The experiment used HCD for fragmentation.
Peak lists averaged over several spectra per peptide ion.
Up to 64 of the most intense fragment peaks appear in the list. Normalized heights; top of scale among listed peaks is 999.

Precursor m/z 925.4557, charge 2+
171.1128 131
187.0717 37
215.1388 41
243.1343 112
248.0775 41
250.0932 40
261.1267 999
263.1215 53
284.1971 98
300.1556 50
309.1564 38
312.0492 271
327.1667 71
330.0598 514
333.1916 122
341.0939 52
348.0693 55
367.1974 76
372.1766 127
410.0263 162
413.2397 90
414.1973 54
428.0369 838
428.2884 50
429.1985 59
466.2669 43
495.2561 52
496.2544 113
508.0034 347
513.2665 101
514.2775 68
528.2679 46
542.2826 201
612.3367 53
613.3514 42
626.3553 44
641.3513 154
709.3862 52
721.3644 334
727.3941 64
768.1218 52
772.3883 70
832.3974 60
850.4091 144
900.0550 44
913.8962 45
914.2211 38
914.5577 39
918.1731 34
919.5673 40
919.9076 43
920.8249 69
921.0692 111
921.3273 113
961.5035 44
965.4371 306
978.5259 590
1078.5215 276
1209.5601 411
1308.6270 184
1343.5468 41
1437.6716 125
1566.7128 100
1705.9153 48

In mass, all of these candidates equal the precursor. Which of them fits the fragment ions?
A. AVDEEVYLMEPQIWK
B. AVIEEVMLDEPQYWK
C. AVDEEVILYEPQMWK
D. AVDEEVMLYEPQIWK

The answer is B. The b and y ions that match come to 2 for A, 16 for B, 2 for C and 2 for D.

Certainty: confident, 99%
Fragment matches: 171.11 b2; 284.20 b3; 333.19 y2; 372.18 int IEE; 413.24 b4; 496.25 y3; 542.28 b5; 613.35 a6; 641.35 b6; 721.36 y5; 772.39 b7; 832.40 y6-H2O; 850.41 y6; 965.44 y7; 1078.52 y8; 1209.56 y9; 1308.63 y10; 1437.67 y11; 1566.71 y12